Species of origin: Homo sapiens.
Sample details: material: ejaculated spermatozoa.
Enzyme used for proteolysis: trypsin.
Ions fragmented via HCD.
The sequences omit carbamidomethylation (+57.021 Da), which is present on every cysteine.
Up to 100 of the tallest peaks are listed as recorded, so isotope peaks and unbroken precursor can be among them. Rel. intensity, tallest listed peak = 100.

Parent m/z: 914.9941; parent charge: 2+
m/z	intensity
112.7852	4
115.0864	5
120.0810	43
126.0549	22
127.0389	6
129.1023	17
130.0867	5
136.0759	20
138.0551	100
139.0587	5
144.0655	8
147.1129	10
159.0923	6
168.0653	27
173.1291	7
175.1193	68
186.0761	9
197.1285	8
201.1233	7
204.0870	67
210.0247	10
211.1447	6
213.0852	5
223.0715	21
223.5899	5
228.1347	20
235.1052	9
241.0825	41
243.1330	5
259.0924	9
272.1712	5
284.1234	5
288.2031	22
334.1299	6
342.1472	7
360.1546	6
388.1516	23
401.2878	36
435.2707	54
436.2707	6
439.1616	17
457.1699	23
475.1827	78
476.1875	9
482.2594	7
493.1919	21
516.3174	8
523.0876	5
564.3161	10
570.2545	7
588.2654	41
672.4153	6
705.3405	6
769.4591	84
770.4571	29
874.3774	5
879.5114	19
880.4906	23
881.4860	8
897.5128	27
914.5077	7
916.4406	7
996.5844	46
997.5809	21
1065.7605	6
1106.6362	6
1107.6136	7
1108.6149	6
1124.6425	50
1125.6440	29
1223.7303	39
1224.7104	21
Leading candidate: [Acetyl]-ESFSLVQVQPGVDIIR (prob. 99%)
Mods: acetylation on the N-terminus | Chemical formula: C82H133N21O26 | Precursor error: +0.3 ppm | Intensity explained: 60% | Backbone bonds with an ion: 12 of 15 | Protein: Large proline-rich protein BAG6 (BAG6, P46379) | Protein's organism: Homo sapiens | Neutral mass: 1827.974 Da
Marked peaks:
120.0810 F immonium
144.0655 a1
173.1291 int(SL-CO)
175.1193 y1
201.1233 int(SL)
228.1347 int(VQ)
241.0825 b2-H2O
259.0924 b2
288.2031 y2
388.1516 b3-H2O
401.2878 y3
475.1827 b4-H2O
476.1875 b4-H2O isotope
482.2594 int(PGVDI)
493.1919 b4
516.3174 y4
588.2654 b5-H2O
672.4153 y6
705.3405 b6
769.4591 y7
770.4571 y7 isotope
879.5114 y8-H2O
880.4906 y8-NH3
881.4860 y8-NH3 isotope
897.5128 y8
996.5844 y9
997.5809 y9 isotope
1106.6362 y10-H2O
1107.6136 y10-NH3
1108.6149 y10-NH3 isotope
1124.6425 y10
1125.6440 y10 isotope
1223.7303 y11